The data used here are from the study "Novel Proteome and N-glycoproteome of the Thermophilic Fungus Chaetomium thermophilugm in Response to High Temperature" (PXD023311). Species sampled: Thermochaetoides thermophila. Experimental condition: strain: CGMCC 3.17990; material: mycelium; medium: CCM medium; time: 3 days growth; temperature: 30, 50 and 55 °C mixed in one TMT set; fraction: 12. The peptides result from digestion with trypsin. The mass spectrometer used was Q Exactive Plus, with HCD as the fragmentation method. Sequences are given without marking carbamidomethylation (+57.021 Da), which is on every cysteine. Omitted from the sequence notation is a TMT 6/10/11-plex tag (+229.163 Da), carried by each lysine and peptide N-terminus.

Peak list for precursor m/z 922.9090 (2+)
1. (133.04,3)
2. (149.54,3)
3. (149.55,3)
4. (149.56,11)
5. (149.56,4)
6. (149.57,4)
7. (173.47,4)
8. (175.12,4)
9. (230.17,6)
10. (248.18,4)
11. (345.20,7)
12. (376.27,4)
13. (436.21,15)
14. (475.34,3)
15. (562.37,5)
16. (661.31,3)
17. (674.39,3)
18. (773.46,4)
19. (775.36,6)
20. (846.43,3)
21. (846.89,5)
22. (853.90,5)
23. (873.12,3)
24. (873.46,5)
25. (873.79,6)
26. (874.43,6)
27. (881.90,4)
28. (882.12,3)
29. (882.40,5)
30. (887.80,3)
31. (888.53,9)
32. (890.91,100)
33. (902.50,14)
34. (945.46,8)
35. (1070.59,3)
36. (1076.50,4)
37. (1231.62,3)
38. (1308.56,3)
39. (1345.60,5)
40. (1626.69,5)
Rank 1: DQGMNVAMM(+15.99)ADSSSR (prob. 0.95); alternatively DQGMNVAM(+15.99)MADSSSR (prob. 0.05)
Formula: C68[13C]4H122N21[15N]O28S3
Calculated mass: 1843.8066 Da
Error: -1.7 ppm
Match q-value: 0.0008
Protein: V-type proton ATPase catalytic subunit A (CTHT_0027860, G0S792)
Protein's organism: Chaetomium thermophilum
Neutral mass: 1843.803 Da
Stretches of unproven order: Q2-M4, M9-D11
Peak identities for the leading candidate: 175.12 -> y1; 230.17 -> intact tag; 345.20 -> b1; 436.21 -> y4; 661.31 -> b4; 775.36 -> b5; 846.43 -> a6; 874.43 -> b6; 890.91 -> parent-64^2+; 945.46 -> b7; 1076.50 -> b8; 1308.56 -> y13-64; 1345.60 -> b11-64